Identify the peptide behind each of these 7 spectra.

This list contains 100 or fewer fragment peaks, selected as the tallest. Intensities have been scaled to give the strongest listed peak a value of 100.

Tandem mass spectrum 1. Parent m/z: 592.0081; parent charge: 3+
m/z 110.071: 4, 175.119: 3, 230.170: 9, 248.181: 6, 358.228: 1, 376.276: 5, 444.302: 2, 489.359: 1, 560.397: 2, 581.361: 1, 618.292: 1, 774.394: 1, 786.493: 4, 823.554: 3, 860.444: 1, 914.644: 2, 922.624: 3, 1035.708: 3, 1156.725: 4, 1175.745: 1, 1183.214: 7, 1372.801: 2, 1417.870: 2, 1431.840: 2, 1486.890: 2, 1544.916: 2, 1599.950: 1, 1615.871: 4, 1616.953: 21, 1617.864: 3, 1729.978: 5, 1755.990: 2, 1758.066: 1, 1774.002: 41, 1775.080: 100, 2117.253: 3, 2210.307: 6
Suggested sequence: [TMT6plex]-GDTDRLTPEALK[TMT6plex], 0.90
Mass error: -0.8 ppm
Fragment annotation:
  230.170 whole tag
  376.276 y1
  489.359 y2
  560.397 y3
  618.292 b4
  774.394 b5
  786.493 y5
  1156.725 y8
  1372.801 y10
  1774.002 precursor

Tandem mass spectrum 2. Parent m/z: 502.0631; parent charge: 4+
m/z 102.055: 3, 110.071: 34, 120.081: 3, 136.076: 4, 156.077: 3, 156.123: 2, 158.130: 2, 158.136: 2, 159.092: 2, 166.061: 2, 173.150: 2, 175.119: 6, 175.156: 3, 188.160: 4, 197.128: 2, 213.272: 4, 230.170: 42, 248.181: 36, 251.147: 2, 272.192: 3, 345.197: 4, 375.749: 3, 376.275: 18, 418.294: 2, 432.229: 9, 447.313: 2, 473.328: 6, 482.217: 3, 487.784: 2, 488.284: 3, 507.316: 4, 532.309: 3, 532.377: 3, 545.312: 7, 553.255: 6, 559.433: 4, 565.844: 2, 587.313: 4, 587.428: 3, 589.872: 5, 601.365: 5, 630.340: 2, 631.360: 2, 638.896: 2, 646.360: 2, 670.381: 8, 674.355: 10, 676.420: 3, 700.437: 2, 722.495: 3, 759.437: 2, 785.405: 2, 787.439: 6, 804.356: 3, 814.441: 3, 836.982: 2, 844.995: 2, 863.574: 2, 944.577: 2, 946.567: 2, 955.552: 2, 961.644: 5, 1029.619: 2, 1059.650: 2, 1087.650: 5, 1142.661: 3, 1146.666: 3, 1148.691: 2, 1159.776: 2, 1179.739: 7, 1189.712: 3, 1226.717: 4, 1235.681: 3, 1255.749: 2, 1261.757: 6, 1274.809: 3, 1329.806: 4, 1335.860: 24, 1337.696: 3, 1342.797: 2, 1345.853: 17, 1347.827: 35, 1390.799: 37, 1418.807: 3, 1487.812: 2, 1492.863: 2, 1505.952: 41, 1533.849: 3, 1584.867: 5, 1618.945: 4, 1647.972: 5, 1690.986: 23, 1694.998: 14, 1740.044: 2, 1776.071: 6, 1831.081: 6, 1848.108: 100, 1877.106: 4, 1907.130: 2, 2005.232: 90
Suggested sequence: [TMT6plex]-K[TMT6plex]YIK[TMT6plex]DYMK[TMT6plex], 0.90
Mass error: -1.0 ppm
Fragment annotation:
  136.076 imm. Y
  230.170 whole tag
  375.749 b2^2+
  376.275 y1
  507.316 y2
  559.433 a1
  587.428 b1
  670.381 y3
  722.495 a2
  785.405 y4
  863.574 b3
  1142.661 y5
  1255.749 y6
  1335.860 b5
  1418.807 y7
  2005.232 precursor

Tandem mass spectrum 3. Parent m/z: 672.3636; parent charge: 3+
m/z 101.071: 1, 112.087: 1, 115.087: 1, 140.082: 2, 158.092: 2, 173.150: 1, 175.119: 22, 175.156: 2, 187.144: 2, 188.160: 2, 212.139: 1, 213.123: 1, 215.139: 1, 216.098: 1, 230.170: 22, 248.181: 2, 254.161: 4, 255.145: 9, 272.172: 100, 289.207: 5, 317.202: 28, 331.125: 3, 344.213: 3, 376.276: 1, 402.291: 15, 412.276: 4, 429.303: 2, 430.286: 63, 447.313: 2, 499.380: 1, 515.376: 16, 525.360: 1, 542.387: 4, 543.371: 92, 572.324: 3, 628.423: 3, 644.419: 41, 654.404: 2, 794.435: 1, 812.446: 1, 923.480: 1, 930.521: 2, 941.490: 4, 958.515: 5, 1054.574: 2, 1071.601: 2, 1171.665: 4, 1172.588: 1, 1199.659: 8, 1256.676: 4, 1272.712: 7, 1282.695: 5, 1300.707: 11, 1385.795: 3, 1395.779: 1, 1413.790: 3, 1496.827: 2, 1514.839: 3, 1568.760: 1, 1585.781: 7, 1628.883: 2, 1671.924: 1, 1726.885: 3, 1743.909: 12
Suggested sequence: [TMT6plex]-NIDRTELQTITNDPR, 0.99
Mass error: +2.2 ppm
Fragment annotation:
  101.071 imm. Q
  112.087 imm. R-NH3
  158.092 y1-NH3
  175.119 y1
  230.170 whole tag
  254.161 y2-H2O
  255.145 y2-NH3
  272.172 y2
  331.125 int TND
  344.213 b1
  429.303 a2
  572.324 b3
  812.446 b5-NH3
  930.521 a6
  941.490 b6-NH3
  958.515 b6
  1054.574 b7-NH3
  1071.601 b7
  1171.665 a8
  1199.659 b8
  1272.712 a9
  1282.695 b9-H2O
  1300.707 b9
  1385.795 a10
  1395.779 b10-H2O
  1413.790 b10
  1496.827 b11-H2O
  1514.839 b11
  1628.883 b12
  1726.885 b13-NH3
  1743.909 b13

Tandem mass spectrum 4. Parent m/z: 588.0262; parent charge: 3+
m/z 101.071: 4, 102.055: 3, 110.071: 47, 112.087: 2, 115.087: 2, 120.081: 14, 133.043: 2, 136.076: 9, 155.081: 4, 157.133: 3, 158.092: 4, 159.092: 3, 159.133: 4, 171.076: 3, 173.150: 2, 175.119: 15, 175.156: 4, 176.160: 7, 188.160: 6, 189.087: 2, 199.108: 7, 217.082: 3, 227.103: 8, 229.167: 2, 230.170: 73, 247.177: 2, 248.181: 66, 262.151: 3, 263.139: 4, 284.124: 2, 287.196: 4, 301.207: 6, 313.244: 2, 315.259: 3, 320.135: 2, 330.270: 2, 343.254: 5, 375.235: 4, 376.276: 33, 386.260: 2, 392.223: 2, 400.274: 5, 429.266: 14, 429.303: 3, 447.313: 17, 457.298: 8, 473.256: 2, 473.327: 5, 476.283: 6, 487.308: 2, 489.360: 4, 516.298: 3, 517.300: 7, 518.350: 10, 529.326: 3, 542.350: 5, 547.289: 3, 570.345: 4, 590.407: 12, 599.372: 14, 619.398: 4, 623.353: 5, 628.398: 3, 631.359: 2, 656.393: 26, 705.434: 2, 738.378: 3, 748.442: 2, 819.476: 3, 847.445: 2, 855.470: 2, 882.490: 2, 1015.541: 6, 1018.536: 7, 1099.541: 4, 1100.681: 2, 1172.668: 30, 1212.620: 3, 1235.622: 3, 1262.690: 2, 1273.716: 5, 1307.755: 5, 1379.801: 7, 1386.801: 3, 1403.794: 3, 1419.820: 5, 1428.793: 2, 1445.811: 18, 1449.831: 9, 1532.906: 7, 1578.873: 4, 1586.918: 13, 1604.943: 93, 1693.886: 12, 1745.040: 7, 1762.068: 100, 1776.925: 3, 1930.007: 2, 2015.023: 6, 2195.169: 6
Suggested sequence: [TMT6plex]-LNK[TMT6plex]ENDTLK[TMT6plex], 0.90
Mass error: -2.1 ppm
Fragment annotation:
  102.055 imm. E
  230.170 whole tag
  287.196 y3-NH3^2+
  315.259 a1
  343.254 b1
  376.276 y1
  429.303 a2
  457.298 b2
  489.360 y2
  529.326 b5^2+
  590.407 y3
  705.434 y4
  819.476 y5
  1172.668 b6
  1273.716 b7
  1386.801 b8
  1419.820 y8
  1762.068 precursor

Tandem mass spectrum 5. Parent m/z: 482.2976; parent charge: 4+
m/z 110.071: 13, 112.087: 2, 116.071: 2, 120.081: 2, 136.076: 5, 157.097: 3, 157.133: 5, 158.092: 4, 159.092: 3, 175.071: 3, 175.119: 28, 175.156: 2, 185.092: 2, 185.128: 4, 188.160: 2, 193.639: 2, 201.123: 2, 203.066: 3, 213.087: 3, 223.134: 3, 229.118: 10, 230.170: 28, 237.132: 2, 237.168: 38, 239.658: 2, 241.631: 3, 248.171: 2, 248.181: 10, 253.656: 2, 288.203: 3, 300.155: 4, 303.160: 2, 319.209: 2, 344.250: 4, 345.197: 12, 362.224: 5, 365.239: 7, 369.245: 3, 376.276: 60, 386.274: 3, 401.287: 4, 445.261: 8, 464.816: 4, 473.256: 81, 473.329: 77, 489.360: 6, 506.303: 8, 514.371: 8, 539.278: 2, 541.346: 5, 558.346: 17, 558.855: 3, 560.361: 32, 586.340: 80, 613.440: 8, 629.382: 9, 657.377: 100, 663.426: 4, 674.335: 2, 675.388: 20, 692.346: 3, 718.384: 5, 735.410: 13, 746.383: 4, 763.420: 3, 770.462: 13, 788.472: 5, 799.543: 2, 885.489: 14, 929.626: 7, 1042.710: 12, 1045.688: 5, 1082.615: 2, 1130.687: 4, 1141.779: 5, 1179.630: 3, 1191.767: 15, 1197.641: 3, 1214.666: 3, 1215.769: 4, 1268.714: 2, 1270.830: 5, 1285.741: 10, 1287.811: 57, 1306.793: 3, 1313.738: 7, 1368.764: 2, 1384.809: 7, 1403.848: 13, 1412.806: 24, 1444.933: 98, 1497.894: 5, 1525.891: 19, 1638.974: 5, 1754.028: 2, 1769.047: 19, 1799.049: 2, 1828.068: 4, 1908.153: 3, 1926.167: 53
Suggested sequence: [TMT6plex]-LNERIIATSQGLLIR, 0.90
Mass error: -0.6 ppm
Fragment annotation:
  112.087 imm. R-NH3
  158.092 y1-NH3
  175.119 y1
  230.170 whole tag
  288.203 y2
  401.287 y3
  514.371 y4
  558.346 a3
  586.340 b3
  1384.809 a11
  1412.806 b11
  1497.894 a12
  1525.891 b12
  1638.974 b13
  1926.167 precursor

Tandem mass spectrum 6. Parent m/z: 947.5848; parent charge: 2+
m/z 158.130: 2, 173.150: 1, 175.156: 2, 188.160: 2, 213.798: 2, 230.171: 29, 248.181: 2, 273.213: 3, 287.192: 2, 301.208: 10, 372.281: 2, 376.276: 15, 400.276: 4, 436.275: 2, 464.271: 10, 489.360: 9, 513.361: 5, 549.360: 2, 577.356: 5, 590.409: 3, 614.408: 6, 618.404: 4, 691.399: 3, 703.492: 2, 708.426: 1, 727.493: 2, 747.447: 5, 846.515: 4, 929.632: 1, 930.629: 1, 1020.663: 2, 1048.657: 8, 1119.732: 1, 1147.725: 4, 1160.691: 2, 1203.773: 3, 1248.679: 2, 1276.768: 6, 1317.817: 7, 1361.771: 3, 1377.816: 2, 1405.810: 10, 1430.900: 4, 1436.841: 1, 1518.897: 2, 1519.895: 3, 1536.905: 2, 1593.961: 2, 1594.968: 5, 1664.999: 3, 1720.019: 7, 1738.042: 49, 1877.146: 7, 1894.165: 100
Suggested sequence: [TMT6plex]-AYINK[TMT6plex]VEELK[TMT6plex], 0.99
Mass error: +0.3 ppm
Fragment annotation:
  230.171 whole tag
  273.213 a1
  301.208 b1
  376.276 y1
  436.275 a2
  464.271 b2
  489.360 y2
  549.360 a3
  577.356 b3
  618.404 y3
  691.399 b4
  747.447 y4
  846.515 y5
  1020.663 a5
  1048.657 b5
  1119.732 a6
  1147.725 b6
  1203.773 y6
  1276.768 b7
  1317.817 y7
  1377.816 a8
  1405.810 b8
  1430.900 y8
  1518.897 b9
  1593.961 y9
  1894.165 precursor

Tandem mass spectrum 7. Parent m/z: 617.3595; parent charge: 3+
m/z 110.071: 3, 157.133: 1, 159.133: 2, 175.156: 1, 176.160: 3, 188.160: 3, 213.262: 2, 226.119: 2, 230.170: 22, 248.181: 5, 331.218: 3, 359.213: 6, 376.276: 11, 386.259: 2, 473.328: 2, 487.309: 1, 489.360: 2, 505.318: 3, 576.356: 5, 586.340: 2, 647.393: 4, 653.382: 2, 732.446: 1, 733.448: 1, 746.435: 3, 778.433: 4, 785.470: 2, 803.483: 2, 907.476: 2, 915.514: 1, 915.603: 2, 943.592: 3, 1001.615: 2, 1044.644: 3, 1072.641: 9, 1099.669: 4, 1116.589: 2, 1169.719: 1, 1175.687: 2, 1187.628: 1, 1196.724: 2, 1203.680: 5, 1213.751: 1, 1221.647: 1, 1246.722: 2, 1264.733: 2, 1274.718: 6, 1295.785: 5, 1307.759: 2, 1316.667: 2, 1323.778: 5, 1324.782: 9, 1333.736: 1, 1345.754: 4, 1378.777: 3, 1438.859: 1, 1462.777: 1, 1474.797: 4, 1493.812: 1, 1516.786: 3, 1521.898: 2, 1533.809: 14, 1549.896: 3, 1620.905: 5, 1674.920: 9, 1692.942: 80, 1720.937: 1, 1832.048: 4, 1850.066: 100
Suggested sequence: [TMT6plex]-ELNK[TMT6plex]EMAAEK[TMT6plex], 0.99
Mass error: -1.1 ppm
Fragment annotation:
  230.170 whole tag
  331.218 a1
  359.213 b1
  376.276 y1
  487.309 y2-H2O
  505.318 y2
  576.356 y3
  586.340 b3
  647.393 y4
  746.435 y9^2+
  778.433 y5
  907.476 y6
  915.603 a4
  943.592 b4
  1044.644 a5
  1072.641 b5
  1175.687 a6
  1203.680 b6
  1246.722 y7-H2O
  1264.733 y7
  1274.718 b7
  1345.754 b8
  1378.777 y8
  1474.797 b9
  1850.066 precursor

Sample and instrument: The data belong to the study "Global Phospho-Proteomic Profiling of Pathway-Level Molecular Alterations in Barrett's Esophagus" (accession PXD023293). This sample is of Homo sapiens origin. The digest was prepared with trypsin. Which instrument? Q Exactive HF-X. These are deconvoluted peaks, so an ion of higher charge, the precursor included, can appear at its 1+ m/z.